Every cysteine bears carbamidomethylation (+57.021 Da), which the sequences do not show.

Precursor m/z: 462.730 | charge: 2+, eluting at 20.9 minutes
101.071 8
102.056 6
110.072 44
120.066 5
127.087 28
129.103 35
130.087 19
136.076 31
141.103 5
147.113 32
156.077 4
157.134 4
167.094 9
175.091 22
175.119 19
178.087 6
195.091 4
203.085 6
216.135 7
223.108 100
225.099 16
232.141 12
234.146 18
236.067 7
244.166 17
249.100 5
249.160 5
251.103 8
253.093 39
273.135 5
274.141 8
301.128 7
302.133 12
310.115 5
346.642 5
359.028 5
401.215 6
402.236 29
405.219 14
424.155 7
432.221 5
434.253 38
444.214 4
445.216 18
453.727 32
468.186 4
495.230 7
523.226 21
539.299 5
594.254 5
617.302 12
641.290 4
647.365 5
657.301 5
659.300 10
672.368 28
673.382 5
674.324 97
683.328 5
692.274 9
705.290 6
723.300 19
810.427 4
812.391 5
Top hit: DHGNVPASK
Certainty: 0.99
Alternatives: -
Modified residues: none; Calculated mass: 923.4461 Da; Intensity explained: 37%; Bond coverage: 7 of 8; Neutral mass: 923.445 Da
Ions assigned:
101.071 8 ?
102.056 6 ?
110.072 44 H immonium
120.066 5 ?
127.087 28 ?
129.103 35 y1-H2O
130.087 19 y1-NH3
136.076 31 ?
141.103 5 ?
147.113 32 y1
156.077 4 ?
157.134 4 ?
167.094 9 ?
175.091 22 ?
175.119 19 ?
178.087 6 ?
195.091 4 ?
203.085 6 ?
216.135 7 y2-H2O
223.108 100 ?
225.099 16 a2
232.141 12 ?
234.146 18 y2
236.067 7 ?
244.166 17 ?
249.100 5 ?
249.160 5 ?
251.103 8 ?
253.093 39 b2
273.135 5 ?
274.141 8 ?
301.128 7 ?
302.133 12 b6-NH3++
310.115 5 b3
346.642 5 ?
359.028 5 ?
401.215 6 ?
402.236 29 y4
405.219 14 y8++
424.155 7 b4
432.221 5 ?
434.253 38 ?
444.214 4 ?
445.216 18 ?
453.727 32 parent-H2O++
468.186 4 ?
495.230 7 a5
523.226 21 b5
539.299 5 ?
594.254 5 ?
617.302 12 ?
641.290 4 ?
647.365 5 ?
657.301 5 ?
659.300 10 ?
672.368 28 y7
673.382 5 ?
674.324 97 ?
683.328 5 ?
692.274 9 ?
705.290 6 ?
723.300 19 ?
810.427 4 ?
812.391 5 ?

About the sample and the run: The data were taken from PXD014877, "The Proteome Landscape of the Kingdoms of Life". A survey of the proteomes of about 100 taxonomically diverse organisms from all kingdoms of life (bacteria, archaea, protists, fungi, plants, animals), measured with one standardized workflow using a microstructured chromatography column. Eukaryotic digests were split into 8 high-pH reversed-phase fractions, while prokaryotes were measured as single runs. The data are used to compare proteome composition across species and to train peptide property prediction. Experimental condition: organism: Gallus gallus; fraction: high-pH fraction 7. Proteins were cut into peptides with trypsin. The instrument was Q Exactive, and the fragmentation method was HCD.